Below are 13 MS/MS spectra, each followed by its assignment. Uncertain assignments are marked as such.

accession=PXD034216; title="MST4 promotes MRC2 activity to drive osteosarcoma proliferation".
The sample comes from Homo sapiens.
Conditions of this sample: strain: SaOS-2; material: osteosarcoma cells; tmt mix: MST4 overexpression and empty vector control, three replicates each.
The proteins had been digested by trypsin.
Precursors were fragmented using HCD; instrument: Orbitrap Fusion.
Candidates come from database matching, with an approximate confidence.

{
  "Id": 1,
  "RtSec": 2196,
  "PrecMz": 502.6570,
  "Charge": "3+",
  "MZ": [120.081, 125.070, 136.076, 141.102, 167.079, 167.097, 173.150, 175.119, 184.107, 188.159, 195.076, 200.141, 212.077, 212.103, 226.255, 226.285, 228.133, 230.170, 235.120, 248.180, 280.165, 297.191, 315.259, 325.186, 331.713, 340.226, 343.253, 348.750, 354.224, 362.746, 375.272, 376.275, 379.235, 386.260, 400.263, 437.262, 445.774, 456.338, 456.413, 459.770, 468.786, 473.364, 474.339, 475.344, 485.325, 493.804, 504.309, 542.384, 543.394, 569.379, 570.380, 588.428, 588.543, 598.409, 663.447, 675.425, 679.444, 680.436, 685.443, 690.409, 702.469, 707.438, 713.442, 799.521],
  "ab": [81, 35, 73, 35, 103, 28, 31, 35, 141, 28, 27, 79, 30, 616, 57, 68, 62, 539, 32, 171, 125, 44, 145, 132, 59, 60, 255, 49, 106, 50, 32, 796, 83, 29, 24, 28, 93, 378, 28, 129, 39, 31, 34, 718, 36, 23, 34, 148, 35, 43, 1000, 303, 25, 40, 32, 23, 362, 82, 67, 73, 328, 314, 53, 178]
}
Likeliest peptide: [+229.1629]-ILNHPNIVK[+229.1629]
P(correct): 99%
Alternatives: none
Bonds covered: 8 of 8
Matched peaks: 376.275 = y1; 475.344 = y2; 588.428 = y3; 702.469 = y4; 799.521 = y5; 400.263 = y5^2; 343.253 = b1; 456.338 = b2; 570.380 = b3; 707.438 = b4; 354.224 = b4^2; 459.770 = b6^2; 685.443 = y4-NH3; 690.409 = b4-NH3; 315.259 = a1; 542.384 = a3; 679.444 = a4; 184.107 = int(PN-CO); 200.141 = int(LN-CO); 212.103 = int(PN); 228.133 = int(LN); 235.120 = int(HP); 325.186 = int(PNI); 230.170 = tag ion

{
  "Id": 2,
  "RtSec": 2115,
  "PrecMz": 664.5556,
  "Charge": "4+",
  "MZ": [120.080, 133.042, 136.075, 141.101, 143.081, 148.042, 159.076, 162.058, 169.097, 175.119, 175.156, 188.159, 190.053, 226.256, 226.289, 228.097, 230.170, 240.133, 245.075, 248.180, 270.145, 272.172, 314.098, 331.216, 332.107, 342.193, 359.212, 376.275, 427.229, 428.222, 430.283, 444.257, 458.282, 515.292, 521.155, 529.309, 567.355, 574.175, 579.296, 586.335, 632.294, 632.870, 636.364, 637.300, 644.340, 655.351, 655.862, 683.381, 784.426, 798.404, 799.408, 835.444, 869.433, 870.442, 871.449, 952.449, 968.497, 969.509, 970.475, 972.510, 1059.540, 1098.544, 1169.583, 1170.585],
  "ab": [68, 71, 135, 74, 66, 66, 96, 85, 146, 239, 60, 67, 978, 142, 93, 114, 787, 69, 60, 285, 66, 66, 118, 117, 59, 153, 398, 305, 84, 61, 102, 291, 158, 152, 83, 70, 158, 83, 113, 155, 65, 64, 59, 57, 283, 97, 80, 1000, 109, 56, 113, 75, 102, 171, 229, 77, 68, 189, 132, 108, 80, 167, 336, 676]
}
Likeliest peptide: [+42.0106]-M[+15.9949]EDSASASLSSAAATGTSTSTPAAPTAR
P(correct): 90%
Alternatives: none
Bonds covered: 11 of 27 | From protein: Ribosomal L1 domain-containing protein 1 (RSL1D1, O76021) | Location: 1-28
Matched peaks: 175.119 = y1; 444.257 = y4; 515.292 = y5; 586.335 = y6; 683.381 = y7; 342.193 = y7^2; 784.426 = y8; 871.449 = y9; 972.510 = y10; 1059.540 = y11; 190.053 = b1; 521.155 = b4; 427.229 = y4-NH3; 574.175 = b5-H2O; 162.058 = a1; 240.133 = int(PAA); 270.145 = int(TPA); 314.098 = int(EDS-H2O); 332.107 = int(EDS)

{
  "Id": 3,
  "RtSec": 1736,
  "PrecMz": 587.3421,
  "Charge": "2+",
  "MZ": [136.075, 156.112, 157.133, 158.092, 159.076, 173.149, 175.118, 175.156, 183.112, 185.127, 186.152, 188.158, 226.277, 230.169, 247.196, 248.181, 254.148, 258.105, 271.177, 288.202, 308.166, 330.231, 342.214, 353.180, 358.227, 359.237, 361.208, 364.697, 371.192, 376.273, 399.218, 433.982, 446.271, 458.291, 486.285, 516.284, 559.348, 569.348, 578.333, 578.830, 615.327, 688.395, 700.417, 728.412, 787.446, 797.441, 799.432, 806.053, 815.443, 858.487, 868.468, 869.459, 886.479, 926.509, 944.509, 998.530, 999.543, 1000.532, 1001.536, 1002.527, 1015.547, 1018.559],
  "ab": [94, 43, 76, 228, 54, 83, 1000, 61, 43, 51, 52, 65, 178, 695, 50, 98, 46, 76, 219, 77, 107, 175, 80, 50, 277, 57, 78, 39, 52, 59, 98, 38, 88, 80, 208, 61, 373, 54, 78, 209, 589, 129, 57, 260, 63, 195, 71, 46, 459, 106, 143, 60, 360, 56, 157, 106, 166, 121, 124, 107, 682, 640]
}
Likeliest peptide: [+229.1629]-QQELSALR
P(correct): 99%
Alternatives: none
Bonds covered: 7 of 7 | From protein: Centrosome-associated protein CEP250 (CEP250, Q9BV73) | Location: 1079-1086
Matched peaks: 175.118 = y1; 288.202 = y2; 359.237 = y3; 446.271 = y4; 559.348 = y5; 688.395 = y6; 358.227 = b1; 486.285 = b2; 615.327 = b3; 728.412 = b4; 815.443 = b5; 886.479 = b6; 158.092 = y1-NH3; 271.177 = y2-NH3; 342.214 = y3-NH3; 799.432 = y7-NH3; 868.468 = b6-H2O; 869.459 = b6-NH3; 330.231 = a1; 458.291 = a2; 700.417 = a4; 787.446 = a5; 858.487 = a6; 578.333 = precursor-H2O^2; 578.830 = precursor-NH3^2; 157.133 = int(AL-CO); 159.076 = int(SA); 185.127 = int(AL); 258.105 = int(QE); 353.180 = int(QEL-H2O); 371.192 = int(QEL); 230.169 = tag ion

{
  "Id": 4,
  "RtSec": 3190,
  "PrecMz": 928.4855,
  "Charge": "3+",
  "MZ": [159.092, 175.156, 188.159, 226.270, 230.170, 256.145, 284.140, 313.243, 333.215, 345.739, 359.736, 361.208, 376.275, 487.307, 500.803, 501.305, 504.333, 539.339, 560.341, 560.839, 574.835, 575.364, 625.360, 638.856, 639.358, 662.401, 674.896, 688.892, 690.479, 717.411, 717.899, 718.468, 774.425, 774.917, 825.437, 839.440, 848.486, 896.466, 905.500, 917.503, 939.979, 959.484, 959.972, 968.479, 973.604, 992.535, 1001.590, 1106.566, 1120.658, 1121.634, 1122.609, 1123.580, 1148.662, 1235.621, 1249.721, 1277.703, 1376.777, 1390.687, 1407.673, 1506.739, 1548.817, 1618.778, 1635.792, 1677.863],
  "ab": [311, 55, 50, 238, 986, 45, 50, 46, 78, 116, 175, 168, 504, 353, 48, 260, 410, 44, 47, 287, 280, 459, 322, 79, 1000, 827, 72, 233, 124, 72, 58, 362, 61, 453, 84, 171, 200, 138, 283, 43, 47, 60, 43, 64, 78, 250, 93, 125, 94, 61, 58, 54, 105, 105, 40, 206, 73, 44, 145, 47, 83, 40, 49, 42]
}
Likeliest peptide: [+229.1629]-MK[+229.1629]PWFEVGDENSGWSAQK[+229.1629]
P(correct): 99%
Alternatives: none
Bonds covered: 16 of 17 | From protein: General vesicular transport factor p115 (USO1, O60763) | Location: 259-276
Matched peaks: 376.275 = y1; 504.333 = y2; 575.364 = y3; 662.401 = y4; 848.486 = y5; 905.500 = y6; 992.535 = y7; 1106.566 = y8; 1235.621 = y9; 1407.673 = y11; 1506.739 = y12; 1635.792 = y13; 361.208 = b1; 718.468 = b2; 359.736 = b2^2; 1001.590 = b4; 501.305 = b4^2; 1148.662 = b5; 574.835 = b5^2; 1277.703 = b6; 639.358 = b6^2; 1376.777 = b7; 688.892 = b7^2; 717.411 = b8^2; 1548.817 = b9; 774.917 = b9^2; 1677.863 = b10; 839.440 = b10^2; 896.466 = b11^2; 939.979 = b12^2; 968.479 = b13^2; 487.307 = y2-NH3; 1618.778 = y13-NH3; 959.484 = b13-H2O^2; 959.972 = b13-NH3^2; 333.215 = a1; 690.479 = a2; 973.604 = a4; 1249.721 = a6; 256.145 = int(PW-CO); 284.140 = int(PW); 159.092 = Imm-W; 230.170 = tag ion

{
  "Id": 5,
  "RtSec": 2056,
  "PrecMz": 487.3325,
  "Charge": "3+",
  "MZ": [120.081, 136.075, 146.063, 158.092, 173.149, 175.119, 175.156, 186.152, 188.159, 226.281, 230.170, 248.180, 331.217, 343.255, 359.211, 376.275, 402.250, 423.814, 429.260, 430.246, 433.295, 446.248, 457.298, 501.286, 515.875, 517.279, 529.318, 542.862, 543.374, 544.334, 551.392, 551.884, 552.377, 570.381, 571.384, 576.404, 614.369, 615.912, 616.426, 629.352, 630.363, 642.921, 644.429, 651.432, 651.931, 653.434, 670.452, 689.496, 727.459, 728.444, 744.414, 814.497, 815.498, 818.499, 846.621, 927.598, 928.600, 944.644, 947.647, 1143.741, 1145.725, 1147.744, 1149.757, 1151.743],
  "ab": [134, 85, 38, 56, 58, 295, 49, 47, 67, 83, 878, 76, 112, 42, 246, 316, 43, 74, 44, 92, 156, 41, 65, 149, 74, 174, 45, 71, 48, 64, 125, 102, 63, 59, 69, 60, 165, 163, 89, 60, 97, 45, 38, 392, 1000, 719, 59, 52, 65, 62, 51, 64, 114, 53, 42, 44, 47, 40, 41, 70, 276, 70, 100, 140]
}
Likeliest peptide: [+229.1629]-EAAILK[+229.1629]K[+229.1629]
P(correct): 50%
Alternatives: [+229.1629]-EAALLK[+229.1629]K[+229.1629] 50%
Leucine and isoleucine cannot be told apart here.
Matched peaks (first sequence): 376.275 = y1; 846.621 = y3; 423.814 = y3^2; 515.875 = y5^2; 551.392 = y6^2; 359.211 = b1; 430.246 = b2; 501.286 = b3; 614.369 = b4; 727.459 = b5; 542.862 = b6^2; 331.217 = a1; 402.250 = a2; 230.170 = tag ion

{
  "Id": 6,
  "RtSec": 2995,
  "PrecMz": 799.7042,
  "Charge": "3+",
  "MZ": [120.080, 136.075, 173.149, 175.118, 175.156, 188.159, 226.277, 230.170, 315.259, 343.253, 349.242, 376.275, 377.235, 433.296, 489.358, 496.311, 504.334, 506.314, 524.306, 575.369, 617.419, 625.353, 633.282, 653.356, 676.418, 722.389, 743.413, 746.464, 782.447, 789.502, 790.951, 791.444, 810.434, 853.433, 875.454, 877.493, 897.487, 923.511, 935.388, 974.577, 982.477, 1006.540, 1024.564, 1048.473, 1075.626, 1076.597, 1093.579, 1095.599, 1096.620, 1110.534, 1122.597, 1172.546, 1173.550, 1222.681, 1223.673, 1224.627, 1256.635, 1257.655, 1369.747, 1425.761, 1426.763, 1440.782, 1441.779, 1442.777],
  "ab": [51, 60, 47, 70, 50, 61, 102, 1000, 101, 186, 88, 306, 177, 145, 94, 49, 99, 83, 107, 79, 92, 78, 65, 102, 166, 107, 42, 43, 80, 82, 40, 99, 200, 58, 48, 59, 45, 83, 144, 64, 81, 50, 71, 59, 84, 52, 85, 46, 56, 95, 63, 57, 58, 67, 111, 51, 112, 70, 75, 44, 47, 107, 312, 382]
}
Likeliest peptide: [+229.1629]-EC[+57.0215]NMGNLIC[+57.0215]DAM[+15.9949]INNNLR
P(correct): 90%
Alternatives: none
Bonds covered: 5 of 17 | From protein: 5'-nucleotidase (NT5E, P21589) | Location: 357-374
Matched peaks: 175.118 = y1; 743.413 = y6; 633.282 = b3; 935.388 = b6; 1048.473 = b7; 897.487 = y8-CH4SO; 1172.546 = y10-CH4SO; 230.170 = tag ion; 1173.550 = y10-CH4SO 13C

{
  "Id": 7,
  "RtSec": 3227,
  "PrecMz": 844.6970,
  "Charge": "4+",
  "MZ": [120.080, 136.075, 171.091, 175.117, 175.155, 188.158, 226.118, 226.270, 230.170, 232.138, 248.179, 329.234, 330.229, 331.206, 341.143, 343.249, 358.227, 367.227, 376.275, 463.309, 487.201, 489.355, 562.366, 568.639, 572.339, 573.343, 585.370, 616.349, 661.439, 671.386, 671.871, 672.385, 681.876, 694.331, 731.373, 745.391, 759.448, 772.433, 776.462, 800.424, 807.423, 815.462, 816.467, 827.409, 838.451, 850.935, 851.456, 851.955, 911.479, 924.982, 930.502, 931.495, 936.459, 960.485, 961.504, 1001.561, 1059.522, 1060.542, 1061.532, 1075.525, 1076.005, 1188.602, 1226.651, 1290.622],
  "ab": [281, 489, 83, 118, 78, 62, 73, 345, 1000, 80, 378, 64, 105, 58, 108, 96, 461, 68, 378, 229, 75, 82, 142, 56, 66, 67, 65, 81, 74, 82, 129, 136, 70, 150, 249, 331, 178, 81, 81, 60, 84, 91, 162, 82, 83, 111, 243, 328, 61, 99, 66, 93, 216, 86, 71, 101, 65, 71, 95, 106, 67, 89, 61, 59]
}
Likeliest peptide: [+229.1629]-WYDLEYSNEYSLK[+229.1629]PQPQDVVSK[+229.1629]
P(correct): 90%
Alternatives: none
Bonds covered: 10 of 21 | From protein: CCAAT/enhancer-binding protein zeta (CEBPZ, Q03701) | Location: 183-204
Matched peaks: 376.275 = y1; 463.309 = y2; 562.366 = y3; 661.439 = y4; 776.462 = y5; 1001.561 = y7; 694.331 = b3; 807.423 = b4; 936.459 = b5; 1075.525 = b13^2; 759.448 = y5-NH3; 341.143 = int(PQD); 136.075 = Imm-Y; 230.170 = tag ion

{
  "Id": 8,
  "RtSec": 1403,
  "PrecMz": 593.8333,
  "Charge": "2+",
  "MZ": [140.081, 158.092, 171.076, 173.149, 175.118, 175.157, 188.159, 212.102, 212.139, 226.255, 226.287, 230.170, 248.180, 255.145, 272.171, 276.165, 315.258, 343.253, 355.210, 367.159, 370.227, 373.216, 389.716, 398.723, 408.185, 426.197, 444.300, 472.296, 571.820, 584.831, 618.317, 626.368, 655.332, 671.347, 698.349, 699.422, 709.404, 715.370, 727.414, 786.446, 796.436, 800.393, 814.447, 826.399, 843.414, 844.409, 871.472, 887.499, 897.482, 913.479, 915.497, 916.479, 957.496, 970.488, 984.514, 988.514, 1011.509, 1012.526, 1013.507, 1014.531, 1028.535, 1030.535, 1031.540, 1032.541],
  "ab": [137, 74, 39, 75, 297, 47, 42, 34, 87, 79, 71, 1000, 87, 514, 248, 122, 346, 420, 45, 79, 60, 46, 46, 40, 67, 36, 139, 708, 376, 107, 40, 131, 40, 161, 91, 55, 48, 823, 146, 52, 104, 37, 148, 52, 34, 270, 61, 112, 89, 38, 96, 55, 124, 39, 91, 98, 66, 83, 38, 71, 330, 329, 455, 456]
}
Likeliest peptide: [+229.1629]-IEPGTSTPR
P(correct): 99%
Alternatives: none
Bonds covered: 8 of 8 | From protein: Ras-specific guanine nucleotide-releasing factor RalGPS2 (RALGPS2, Q86X27) | Location: 284-292
Matched peaks: 175.118 = y1; 272.171 = y2; 373.216 = y3; 618.317 = y6; 715.370 = y7; 844.409 = y8; 343.253 = b1; 472.296 = b2; 626.368 = b4; 727.414 = b5; 814.447 = b6; 915.497 = b7; 158.092 = y1-NH3; 255.145 = y2-NH3; 355.210 = y3-H2O; 698.349 = y7-NH3; 826.399 = y8-H2O; 709.404 = b5-H2O; 796.436 = b6-H2O; 897.482 = b7-H2O; 315.258 = a1; 444.300 = a2; 699.422 = a5; 887.499 = a7; 584.831 = precursor-H2O^2; 230.170 = tag ion

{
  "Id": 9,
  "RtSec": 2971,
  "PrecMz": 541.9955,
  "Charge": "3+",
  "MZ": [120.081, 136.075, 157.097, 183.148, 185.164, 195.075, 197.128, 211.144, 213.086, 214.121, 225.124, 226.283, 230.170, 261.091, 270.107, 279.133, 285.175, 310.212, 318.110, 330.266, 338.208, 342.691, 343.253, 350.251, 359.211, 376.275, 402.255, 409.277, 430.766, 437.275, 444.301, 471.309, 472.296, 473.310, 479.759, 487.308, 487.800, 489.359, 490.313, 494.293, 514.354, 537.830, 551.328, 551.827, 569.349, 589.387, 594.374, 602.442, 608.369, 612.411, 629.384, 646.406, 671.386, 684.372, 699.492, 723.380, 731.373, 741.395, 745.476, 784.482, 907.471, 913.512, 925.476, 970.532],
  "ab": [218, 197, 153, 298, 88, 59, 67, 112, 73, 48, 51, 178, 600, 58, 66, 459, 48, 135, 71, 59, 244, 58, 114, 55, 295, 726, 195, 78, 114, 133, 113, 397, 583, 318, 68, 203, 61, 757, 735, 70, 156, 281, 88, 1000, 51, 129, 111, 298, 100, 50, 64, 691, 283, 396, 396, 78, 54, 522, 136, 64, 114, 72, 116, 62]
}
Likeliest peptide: [+229.1629]-ELPDGPSPLLK[+229.1629]
P(correct): 99%
Alternatives: none
Bonds covered: 9 of 10 | From protein: Cdc42 effector protein 2 (CDC42EP2, O14613) | Location: 95-105
Matched peaks: 376.275 = y1; 489.359 = y2; 602.442 = y3; 699.492 = y4; 350.251 = y4^2; 359.211 = b1; 472.296 = b2; 569.349 = b3; 684.372 = b4; 741.395 = b5; 925.476 = b7; 723.380 = b5-H2O; 907.471 = b7-H2O; 444.301 = a2; 270.107 = int(PDG); 230.170 = tag ion

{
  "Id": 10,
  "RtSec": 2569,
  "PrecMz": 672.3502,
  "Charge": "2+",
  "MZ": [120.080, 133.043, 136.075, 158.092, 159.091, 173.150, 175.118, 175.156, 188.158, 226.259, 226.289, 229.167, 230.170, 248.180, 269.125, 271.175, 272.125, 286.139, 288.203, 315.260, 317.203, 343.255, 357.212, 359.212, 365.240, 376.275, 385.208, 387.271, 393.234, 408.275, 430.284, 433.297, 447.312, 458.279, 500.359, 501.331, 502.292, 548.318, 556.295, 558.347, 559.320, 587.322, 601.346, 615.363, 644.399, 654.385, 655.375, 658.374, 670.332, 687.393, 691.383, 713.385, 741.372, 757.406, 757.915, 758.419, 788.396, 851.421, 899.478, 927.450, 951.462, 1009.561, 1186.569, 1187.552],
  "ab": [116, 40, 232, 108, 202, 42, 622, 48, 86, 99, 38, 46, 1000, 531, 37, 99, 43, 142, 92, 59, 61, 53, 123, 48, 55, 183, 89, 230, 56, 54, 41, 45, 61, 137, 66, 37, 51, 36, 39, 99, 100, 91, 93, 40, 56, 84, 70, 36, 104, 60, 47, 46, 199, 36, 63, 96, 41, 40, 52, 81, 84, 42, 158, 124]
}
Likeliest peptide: [+229.1629]-YYNAWIER
P(correct): 95%
Alternatives: none
Bonds covered: 6 of 7 | From protein: eIF-2-alpha kinase GCN2 (EIF2AK4, Q9P2K8) | Location: 651-658
Matched peaks: 175.118 = y1; 788.396 = y6; 951.462 = y7; 393.234 = b1; 556.295 = b2; 670.332 = b3; 741.372 = b4; 927.450 = b5; 158.092 = y1-NH3; 365.240 = a1; 136.075 = Imm-Y; 159.091 = Imm-W; 230.170 = tag ion

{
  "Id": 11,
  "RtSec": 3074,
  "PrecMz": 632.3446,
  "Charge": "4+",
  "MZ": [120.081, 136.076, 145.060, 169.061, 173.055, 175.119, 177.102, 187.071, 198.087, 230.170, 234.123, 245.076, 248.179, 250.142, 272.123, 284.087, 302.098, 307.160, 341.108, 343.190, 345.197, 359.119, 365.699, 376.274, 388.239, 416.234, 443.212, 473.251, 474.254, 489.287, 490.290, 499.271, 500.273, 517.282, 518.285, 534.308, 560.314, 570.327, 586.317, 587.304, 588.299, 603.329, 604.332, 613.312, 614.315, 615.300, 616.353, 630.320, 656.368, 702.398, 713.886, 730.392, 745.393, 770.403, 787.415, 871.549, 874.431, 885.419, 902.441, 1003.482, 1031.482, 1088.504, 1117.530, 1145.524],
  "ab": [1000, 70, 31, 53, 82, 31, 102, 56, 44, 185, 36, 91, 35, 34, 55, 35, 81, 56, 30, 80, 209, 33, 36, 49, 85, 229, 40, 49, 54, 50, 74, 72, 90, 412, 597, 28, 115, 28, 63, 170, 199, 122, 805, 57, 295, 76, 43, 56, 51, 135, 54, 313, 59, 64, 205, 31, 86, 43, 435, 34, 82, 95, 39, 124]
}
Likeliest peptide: [+229.1629]-ASEVEEILDGNDEK[+229.1629]YK[+229.1629]
P(correct): 90%
Alternatives: none
Bonds covered: 8 of 15 | From protein: SWI/SNF-related matrix-associated actin-dependent regulator of chromatin subfamily B member 1 (SMARCB1, Q12824) | Location: 93-108
Matched peaks: 376.274 = y1; 656.368 = y7^2; 713.886 = y8^2; 388.239 = b2; 517.282 = b3; 616.353 = b4; 745.393 = b5; 874.431 = b6; 499.271 = b3-H2O; 489.287 = a3; 136.076 = Imm-Y; 230.170 = tag ion

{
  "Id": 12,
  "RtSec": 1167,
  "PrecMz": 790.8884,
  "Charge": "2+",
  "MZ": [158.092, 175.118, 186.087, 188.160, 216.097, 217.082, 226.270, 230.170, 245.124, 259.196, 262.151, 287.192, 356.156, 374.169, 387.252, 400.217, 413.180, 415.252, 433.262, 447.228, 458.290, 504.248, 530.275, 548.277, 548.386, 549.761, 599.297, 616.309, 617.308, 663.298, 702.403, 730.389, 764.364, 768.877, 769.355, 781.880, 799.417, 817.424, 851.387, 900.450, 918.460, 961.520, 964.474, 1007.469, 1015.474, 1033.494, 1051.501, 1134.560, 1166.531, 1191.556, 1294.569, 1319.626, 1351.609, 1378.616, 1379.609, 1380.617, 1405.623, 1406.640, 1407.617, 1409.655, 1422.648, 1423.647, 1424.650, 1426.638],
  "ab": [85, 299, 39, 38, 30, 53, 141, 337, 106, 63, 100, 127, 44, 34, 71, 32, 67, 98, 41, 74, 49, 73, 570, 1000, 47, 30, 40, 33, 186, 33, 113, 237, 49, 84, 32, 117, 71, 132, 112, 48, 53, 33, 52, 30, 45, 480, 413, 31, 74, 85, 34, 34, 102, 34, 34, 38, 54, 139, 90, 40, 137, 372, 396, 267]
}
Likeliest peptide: [+229.1629]-GQDSLSTDTGQSR
P(correct): 99%
Alternatives: none
Bonds covered: 12 of 12 | From protein: FHF complex subunit HOOK interacting protein 2A (FHIP2A, Q5W0V3) | Location: 196-208
Matched peaks: 175.118 = y1; 262.151 = y2; 447.228 = y4; 548.277 = y5; 663.298 = y6; 764.364 = y7; 851.387 = y8; 964.474 = y9; 1051.501 = y10; 1166.531 = y11; 1294.569 = y12; 287.192 = b1; 415.252 = b2; 530.275 = b3; 617.308 = b4; 730.389 = b5; 817.424 = b6; 918.460 = b7; 1033.494 = b8; 1134.560 = b9; 1191.556 = b10; 1319.626 = b11; 1406.640 = b12; 158.092 = y1-NH3; 245.124 = y2-NH3; 374.169 = y7-NH3^2; 599.297 = b4-H2O; 799.417 = b6-H2O; 900.450 = b7-H2O; 1015.474 = b8-H2O; 259.196 = a1; 387.252 = a2; 781.880 = precursor-H2O^2; 186.087 = int(GQ); 216.097 = int(QS); 217.082 = int(TD); 230.170 = tag ion

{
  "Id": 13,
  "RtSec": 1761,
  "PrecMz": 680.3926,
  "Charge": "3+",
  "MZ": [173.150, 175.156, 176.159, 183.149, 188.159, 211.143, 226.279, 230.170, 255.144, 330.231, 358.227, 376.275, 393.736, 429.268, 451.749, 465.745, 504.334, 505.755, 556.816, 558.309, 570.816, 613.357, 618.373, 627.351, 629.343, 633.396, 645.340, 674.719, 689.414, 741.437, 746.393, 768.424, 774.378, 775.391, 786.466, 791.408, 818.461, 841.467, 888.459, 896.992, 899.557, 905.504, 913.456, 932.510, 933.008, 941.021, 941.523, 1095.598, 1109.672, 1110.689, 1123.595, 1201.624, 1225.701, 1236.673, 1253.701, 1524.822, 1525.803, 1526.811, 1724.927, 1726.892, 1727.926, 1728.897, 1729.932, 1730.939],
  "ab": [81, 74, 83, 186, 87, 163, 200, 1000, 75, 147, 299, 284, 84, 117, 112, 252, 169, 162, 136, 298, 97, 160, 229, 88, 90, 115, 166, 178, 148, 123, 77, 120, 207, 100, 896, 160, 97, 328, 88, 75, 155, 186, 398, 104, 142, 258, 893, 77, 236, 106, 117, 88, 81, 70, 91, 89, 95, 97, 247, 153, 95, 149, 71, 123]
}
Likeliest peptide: [+229.1629]-QAESERPILPANQK[+229.1629]
P(correct): 99%
Alternatives: none
Bonds covered: 12 of 13 | From protein: Microprocessor complex subunit DGCR8 (DGCR8, Q8WYQ5) | Location: 475-488
Matched peaks: 376.275 = y1; 504.334 = y2; 618.373 = y3; 689.414 = y4; 786.466 = y5; 393.736 = y5^2; 899.557 = y6; 1109.672 = y8; 633.396 = y9^2; 741.437 = y11^2; 841.467 = y13^2; 358.227 = b1; 429.268 = b2; 558.309 = b3; 645.340 = b4; 774.378 = b5; 465.745 = b6^2; 570.816 = b8^2; 1253.701 = b9; 627.351 = b9^2; 768.424 = b12^2; 913.456 = b6-NH3; 505.755 = b7-NH3^2; 1123.595 = b8-NH3; 1236.673 = b9-NH3; 330.231 = a1; 1225.701 = a9; 674.719 = precursor-NH3^3; 183.149 = int(PI-CO); 211.143 = int(PI); 230.170 = tag ion